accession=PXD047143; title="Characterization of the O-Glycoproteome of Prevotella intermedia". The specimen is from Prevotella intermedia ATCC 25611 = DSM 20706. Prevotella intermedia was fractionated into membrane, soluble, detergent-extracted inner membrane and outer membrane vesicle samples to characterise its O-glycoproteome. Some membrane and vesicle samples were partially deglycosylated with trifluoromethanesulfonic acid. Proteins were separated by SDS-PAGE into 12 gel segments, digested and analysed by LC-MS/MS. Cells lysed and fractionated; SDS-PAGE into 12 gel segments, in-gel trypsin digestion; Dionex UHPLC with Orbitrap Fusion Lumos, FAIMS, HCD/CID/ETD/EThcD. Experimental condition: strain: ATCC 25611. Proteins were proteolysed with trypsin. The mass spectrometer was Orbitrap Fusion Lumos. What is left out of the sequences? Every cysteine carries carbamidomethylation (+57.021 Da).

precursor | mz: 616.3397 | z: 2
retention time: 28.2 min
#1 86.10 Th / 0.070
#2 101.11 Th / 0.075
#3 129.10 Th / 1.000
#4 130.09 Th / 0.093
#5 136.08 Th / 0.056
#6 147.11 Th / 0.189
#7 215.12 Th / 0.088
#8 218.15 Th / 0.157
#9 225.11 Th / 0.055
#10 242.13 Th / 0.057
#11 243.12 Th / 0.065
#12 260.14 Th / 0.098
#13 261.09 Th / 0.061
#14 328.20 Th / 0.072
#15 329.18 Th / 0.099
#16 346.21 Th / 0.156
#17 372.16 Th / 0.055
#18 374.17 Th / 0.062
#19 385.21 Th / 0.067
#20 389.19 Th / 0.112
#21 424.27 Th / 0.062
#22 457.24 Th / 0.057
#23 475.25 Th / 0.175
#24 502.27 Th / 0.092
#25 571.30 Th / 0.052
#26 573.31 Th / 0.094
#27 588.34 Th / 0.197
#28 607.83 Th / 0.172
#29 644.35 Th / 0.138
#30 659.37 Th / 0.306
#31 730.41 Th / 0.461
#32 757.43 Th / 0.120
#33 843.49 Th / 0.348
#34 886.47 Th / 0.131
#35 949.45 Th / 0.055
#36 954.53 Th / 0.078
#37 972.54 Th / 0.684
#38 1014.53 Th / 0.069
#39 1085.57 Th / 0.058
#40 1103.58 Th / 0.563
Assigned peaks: immonium L/I (86.10), a1 (101.11), y1-H2O (129.10), y1-NH3 (130.09), y1 (147.11), y2 (218.15), b2-H2O (242.13), b2-NH3 (243.12), b2 (260.14), int ME (261.09), y3-H2O (328.20), y3-NH3 (329.18), y3 (346.21), b3-NH3 (372.16), int MEL (374.17), int ELAA (385.21), b3 (389.19), y4-H2O (457.24), y4 (475.25), b4 (502.27), y5-NH3 (571.30), b5 (573.31), y5 (588.34), parent-NH3(2+) (607.83), b6 (644.35), y6 (659.37), y7 (730.41), b7 (757.43), y8 (843.49), b8 (886.47), y9-H2O (954.53), y9 (972.54), b9 (1014.53), b10 (1085.57), y10 (1103.58)
Match: KMELAALEQAK [99%]
Mods: none | Calculated mass: 1230.6642 Da | Bonds covered: 10 of 10 | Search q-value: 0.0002 | Precursor neutral mass: 1230.665 Da | Specificity: one end was not made by the enzyme